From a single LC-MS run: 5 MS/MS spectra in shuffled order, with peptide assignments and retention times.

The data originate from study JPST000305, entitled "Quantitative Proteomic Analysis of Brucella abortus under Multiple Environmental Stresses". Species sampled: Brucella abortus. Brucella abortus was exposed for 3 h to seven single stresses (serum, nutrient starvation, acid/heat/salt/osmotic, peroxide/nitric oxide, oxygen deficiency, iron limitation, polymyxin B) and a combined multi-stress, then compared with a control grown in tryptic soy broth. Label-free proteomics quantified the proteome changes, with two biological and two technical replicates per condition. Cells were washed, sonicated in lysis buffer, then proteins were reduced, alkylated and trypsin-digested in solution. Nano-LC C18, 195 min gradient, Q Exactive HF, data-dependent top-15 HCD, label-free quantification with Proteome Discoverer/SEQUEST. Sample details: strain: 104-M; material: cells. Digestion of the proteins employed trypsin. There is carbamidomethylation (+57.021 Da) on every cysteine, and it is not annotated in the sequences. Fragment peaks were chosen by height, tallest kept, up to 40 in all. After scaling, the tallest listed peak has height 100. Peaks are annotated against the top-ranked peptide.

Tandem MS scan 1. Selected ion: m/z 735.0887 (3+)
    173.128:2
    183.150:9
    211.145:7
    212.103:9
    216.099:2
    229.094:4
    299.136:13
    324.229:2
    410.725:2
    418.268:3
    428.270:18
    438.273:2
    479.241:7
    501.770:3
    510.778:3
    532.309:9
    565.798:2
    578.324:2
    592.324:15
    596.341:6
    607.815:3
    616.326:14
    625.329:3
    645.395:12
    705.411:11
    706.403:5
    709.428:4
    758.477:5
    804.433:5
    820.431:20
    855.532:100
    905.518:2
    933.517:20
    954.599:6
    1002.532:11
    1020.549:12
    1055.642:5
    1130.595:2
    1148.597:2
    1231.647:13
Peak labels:
| m/z | ion |
|---|---|
| 418.268 | y4 |
| 532.309 | y5 +N |
| 645.395 | y6 +L |
| 758.477 | y7 +L |
| 855.532 | y8 +P |
| 428.270 | y8²⁺ |
| 954.599 | y9 +V |
| 1055.642 | y10 +T |
| 229.094 | b2 +NN |
| 479.241 | b4 +IH |
| 592.324 | b5 +I |
| 705.411 | b6 +L |
| 820.431 | b7 +D |
| 410.725 | b7²⁺ |
| 933.517 | b8 +L |
| 1020.549 | b9 +S |
| 510.778 | b9²⁺ |
| 1148.597 | b10 +Q |
| 625.329 | b11²⁺ +T |
| 1002.532 | b9-H2O |
| 501.770 | b9-H2O²⁺ |
| 1130.595 | b10-H2O |
| 565.798 | b10-H2O²⁺ |
| 1231.647 | b11-H2O |
| 616.326 | b11-H2O²⁺ |
| 905.518 | a8 |
| 183.150 | internal PL-CO |
| 211.145 | internal PL |
| 216.099 | internal SQ |
| 324.229 | internal PLL |
| 438.273 | internal PLLN |
| 596.341 | internal PLLNSA |
Top candidate: NNIHILDLSQTVPLLNSALK 0.99
RT: 73.2 min

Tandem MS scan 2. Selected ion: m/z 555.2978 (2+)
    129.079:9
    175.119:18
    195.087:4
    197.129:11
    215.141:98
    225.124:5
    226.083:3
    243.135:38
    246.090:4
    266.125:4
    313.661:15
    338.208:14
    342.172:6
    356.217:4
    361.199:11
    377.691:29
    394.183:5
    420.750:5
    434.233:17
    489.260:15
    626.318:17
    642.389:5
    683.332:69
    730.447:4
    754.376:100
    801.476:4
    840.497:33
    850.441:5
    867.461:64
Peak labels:
| m/z | ion |
|---|---|
| 175.119 | y1 +R |
| 361.199 | y2 +W |
| 489.260 | y3 +Q |
| 626.318 | y4 +H |
| 313.661 | y4²⁺ |
| 342.172 | y5²⁺ +G |
| 754.376 | y6 +A |
| 377.691 | y6²⁺ |
| 867.461 | y7 +I |
| 434.233 | y7²⁺ |
| 243.135 | b2 +EI |
| 356.217 | b3 +I |
| 850.441 | y7-NH3 |
| 225.124 | b2-H2O |
| 338.208 | b3-H2O |
| 215.141 | a2 |
| 195.087 | internal GH |
| 266.125 | internal HQ |
| 394.183 | internal AGHQ |
Top candidate: EIIAGHQWR 0.99
RT: 31.4 min

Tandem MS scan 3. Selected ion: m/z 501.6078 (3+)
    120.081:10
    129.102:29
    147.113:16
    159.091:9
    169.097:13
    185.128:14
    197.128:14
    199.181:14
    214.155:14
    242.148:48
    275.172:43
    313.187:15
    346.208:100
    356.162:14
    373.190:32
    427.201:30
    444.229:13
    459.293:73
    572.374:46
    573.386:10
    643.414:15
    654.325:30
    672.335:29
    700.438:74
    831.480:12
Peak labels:
| m/z | ion |
|---|---|
| 147.113 | y1 +K |
| 275.172 | y3 +GA |
| 346.208 | y4 +A |
| 459.293 | y5 +I |
| 572.374 | y6 +L |
| 643.414 | y7 +A |
| 700.438 | y8 +G |
| 831.480 | y9 +M |
| 242.148 | b2 +QL |
| 373.190 | b3 +M |
| 444.229 | b4 +A |
| 672.335 | b6 +LD |
| 129.102 | y1-H2O |
| 356.162 | b3-NH3 |
| 427.201 | b4-NH3 |
| 654.325 | b6-H2O |
| 214.155 | a2 |
| 185.128 | internal AL |
| 313.187 | internal IAGA |
Top candidate: QLMALDMGALIAGAK 0.99
RT: 71.6 min

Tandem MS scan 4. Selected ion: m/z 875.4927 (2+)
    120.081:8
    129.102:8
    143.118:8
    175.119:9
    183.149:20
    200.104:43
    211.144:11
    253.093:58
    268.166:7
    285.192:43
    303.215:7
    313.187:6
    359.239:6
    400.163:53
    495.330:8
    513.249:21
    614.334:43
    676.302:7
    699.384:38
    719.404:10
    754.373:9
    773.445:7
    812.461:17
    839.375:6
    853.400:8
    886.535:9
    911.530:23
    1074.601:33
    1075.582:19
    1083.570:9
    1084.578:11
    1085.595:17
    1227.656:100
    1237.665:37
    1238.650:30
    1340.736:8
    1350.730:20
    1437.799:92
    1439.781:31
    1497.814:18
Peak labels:
| m/z | ion |
|---|---|
| 175.119 | y1 +R |
| 303.215 | y2 +K |
| 773.445 | y6 |
| 886.535 | y7 +L |
| 1227.656 | y10 +PED |
| 614.334 | y10²⁺ |
| 1340.736 | y11 +L |
| 1437.799 | y12 +P |
| 719.404 | y12²⁺ |
| 200.104 | b3 +AAG |
| 313.187 | b4 +L |
| 285.192 | a4 |
| 268.166 | internal GLP |
Top candidate: AAGLPLPEDLVELEKR 0.99
Probably mixed in: DHFLYYVLPGGEALR [z=2] - b2 253.093, y3 359.239, b3 400.163, b4 513.249, y7 699.384, y8 812.461, b6 839.375, y9 911.530, y10 1074.601, y11 1237.665, y13 1497.814
RT: 64.3 min

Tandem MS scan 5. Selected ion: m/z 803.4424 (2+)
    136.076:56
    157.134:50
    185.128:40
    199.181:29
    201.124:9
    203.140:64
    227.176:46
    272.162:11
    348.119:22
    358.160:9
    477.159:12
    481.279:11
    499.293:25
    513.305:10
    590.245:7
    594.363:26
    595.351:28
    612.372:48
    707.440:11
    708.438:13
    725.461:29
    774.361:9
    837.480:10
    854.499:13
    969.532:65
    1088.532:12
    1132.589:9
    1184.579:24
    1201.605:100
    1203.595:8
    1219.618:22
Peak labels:
| m/z | ion |
|---|---|
| 203.140 | y2 +IA |
| 227.176 | b2 +LL |
| 513.305 | b5 +ANT |
| 612.372 | b6 +V |
| 725.461 | b7 +I |
| 854.499 | b8 +E |
| 969.532 | b9 +D |
| 1132.589 | b10 +Y |
| 1219.618 | b11 +S |
| 185.128 | y2-H2O |
| 594.363 | b6-H2O |
| 595.351 | b6-NH3 |
| 707.440 | b7-H2O |
| 708.438 | b7-NH3 |
| 837.480 | b8-NH3 |
| 1201.605 | b11-H2O |
| 199.181 | a2 |
| 201.124 | internal TV |
| 272.162 | internal SIA |
| 358.160 | internal IED |
| 136.076 | immonium Y |
Top candidate: LLANTVIEDYSIAIA 0.99
RT: 76.1 min